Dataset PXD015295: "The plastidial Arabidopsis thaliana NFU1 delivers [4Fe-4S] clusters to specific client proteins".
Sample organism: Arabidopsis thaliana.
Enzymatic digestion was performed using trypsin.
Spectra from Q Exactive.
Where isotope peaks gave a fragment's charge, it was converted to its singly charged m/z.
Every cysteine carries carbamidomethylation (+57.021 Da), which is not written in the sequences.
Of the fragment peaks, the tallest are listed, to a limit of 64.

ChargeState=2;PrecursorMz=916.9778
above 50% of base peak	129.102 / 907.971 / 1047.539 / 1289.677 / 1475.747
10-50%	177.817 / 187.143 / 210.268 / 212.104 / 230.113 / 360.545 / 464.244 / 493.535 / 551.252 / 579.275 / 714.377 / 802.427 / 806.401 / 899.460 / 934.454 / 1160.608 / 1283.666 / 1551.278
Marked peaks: 464.244 y4; 579.275 y5 +D; 806.401 y7 +QV; 934.454 y8 +Q; 1047.539 y9 +L; 1160.608 y10 +L; 1289.677 y11 +E; 1475.747 y12 +W; 802.427 y13^2+ +K; 230.113 b2 +QT; 212.104 b2-18; 907.971 prec-18^2+
Assignment: QTKWELLQQVDTSTR - very high, 99%
Calculated monoisotopic mass: 1831.9428 Da
Error: -1.0 ppm
Intensity explained: 65%
Bond coverage: 9 of 14
Source protein: Keratin, type II cytoskeletal 1 (KRT1, P04264)
Residues: 209-223
Order not shown by the fragments: Q1-T2, Q9-V10, T12-R15